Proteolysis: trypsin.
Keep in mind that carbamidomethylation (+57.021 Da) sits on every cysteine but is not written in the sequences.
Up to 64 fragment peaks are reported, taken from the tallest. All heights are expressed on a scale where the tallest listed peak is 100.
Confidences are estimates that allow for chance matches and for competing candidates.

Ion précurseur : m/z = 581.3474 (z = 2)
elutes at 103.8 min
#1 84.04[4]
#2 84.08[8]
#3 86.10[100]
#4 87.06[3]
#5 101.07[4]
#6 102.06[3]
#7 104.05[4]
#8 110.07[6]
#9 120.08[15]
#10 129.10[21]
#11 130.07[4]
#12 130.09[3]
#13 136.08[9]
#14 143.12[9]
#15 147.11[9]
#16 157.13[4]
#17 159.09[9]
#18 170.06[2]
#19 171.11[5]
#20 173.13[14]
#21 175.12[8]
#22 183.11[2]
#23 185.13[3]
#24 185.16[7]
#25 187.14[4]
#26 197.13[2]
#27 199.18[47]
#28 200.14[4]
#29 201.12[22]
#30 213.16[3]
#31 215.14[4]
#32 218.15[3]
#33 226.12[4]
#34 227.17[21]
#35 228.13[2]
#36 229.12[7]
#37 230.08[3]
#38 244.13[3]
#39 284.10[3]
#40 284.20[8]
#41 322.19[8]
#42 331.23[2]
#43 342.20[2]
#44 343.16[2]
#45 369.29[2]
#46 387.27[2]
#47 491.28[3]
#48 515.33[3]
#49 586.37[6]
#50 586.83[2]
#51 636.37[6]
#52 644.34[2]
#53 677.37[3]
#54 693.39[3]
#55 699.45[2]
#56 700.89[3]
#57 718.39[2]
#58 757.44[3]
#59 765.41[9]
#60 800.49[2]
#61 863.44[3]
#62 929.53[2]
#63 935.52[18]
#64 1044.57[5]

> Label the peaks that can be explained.
* 147.11 = y1
* 218.15 = y2
* 331.23 = y3
* 636.37 = y6
* 765.41 = y7
* 935.52 = y9
* 227.17 = b2
* 284.20 = b3
* 129.10 = y1-H2O
* 130.09 = y1-NH3
* 200.14 = y2-H2O
* 201.12 = y2-NH3
* 199.18 = a2
* 143.12 = int LG-CO
* 157.13 = int LA-CO
* 171.11 = int LG
* 185.13 = int LA
* 84.04 = imm(E-H2O)
* 84.08 = imm(K-NH3)
* 86.10 = imm(L/I)
* 102.06 = imm(E)
* 120.08 = imm(F)

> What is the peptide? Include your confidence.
{"LLGIEGTFLAK": "99%"}
Apparently also in the isolation window: ILILDKDETLAQVLR (3+), giving y1 175.12, y3 387.27, y4 515.33, y5 586.37, y6 699.45, y7 800.49, y9 1044.57